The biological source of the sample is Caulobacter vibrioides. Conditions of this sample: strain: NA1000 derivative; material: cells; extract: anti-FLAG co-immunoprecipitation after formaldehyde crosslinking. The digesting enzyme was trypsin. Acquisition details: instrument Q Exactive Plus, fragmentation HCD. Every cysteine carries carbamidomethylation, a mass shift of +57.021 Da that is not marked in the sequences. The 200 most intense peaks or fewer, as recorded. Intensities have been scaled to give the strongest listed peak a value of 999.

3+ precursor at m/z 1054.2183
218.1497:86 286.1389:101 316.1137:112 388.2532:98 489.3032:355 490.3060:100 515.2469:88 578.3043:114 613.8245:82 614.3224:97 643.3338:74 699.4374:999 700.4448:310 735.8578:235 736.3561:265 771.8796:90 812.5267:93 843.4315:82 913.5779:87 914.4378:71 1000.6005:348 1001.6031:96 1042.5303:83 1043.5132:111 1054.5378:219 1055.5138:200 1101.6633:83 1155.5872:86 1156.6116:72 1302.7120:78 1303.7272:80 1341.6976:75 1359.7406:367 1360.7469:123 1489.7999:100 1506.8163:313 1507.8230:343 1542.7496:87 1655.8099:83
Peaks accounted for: 218.15 y2, 388.25 y4, 489.30 y5, 699.44 y7, 812.53 y8, 913.58 y9, 1000.60 y10, 1101.66 y11, 1302.71 y13, 1359.74 y14, 1506.82 y15, 286.14 b3, 515.25 b5, 643.33 b6, 843.43 b8, 1042.53 b10, 1155.59 b11, 578.30 b11^2, 613.82 b12^2, 735.86 b14^2, 1489.80 y15-NH3, 316.11 int. AED, 490.31 y5 13C, 614.32 b12^2 13C, 700.44 y7 13C, 736.36 b14^2 13C, 1001.60 y10 13C, 1360.75 y14 13C, 1507.82 y15 13C
Possible peptides:
1. ADVTQKAEAQLAEDAIFGSNTSTLPITGLAK (confidence 99%)
Chemical formula: C137H226N36O49
Calculated mass: 3159.6299 Da
Precursor mass error: +1.0 ppm
Bond coverage: 19 of 30
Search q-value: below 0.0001
Protein match: Multifunctional fatty acid oxidation complex subunit alpha FadJ (CCNA_00074, A0A0H3C4F3)
Protein's organism: Caulobacter vibrioides
Observed mass: 3159.633 Da
Residues whose order the peaks leave open: A1-V3, T4-Q5, A7-E8, A9-Q10, E13-D14, A15-I16, S19-N20, P25-I26, G28-L29, A30-K31